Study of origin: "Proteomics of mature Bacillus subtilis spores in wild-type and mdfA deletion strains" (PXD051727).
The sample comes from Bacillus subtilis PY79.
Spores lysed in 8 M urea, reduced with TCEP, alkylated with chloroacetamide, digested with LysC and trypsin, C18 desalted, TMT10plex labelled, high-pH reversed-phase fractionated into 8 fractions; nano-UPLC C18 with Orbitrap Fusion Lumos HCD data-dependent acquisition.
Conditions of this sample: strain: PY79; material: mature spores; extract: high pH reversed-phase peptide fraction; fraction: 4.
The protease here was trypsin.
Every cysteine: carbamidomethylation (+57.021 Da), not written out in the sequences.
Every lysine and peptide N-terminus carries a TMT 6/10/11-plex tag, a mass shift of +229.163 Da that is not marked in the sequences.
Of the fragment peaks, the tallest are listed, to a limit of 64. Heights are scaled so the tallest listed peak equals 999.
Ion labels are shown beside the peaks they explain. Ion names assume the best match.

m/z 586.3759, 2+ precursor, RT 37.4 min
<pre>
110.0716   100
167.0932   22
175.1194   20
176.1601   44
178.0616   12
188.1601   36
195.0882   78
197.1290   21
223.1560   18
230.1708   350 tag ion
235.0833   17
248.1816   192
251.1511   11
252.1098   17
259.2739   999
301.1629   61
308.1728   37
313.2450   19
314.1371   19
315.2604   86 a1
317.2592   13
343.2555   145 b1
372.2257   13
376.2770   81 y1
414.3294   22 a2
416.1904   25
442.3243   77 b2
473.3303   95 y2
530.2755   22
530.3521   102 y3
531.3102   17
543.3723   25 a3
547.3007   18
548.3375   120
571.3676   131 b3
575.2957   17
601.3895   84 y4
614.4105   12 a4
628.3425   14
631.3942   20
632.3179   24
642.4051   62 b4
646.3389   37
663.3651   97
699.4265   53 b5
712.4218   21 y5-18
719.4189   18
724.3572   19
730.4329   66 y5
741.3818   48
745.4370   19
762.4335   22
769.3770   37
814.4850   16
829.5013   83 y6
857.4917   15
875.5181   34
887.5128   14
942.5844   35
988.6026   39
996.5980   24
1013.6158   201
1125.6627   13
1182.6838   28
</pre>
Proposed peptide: LVEAGPK
How sure: high
Other possibilities: nothing close
Molecular formula: C48[13C]8H96N10[15N]2O14 | Mass error: -0.5 ppm | Share of listed intensity explained: 35% | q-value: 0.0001 | Protein: NADH dehydrogenase-like protein YjlD (yjlD, P80861) | Order not fixed by the main ion series: none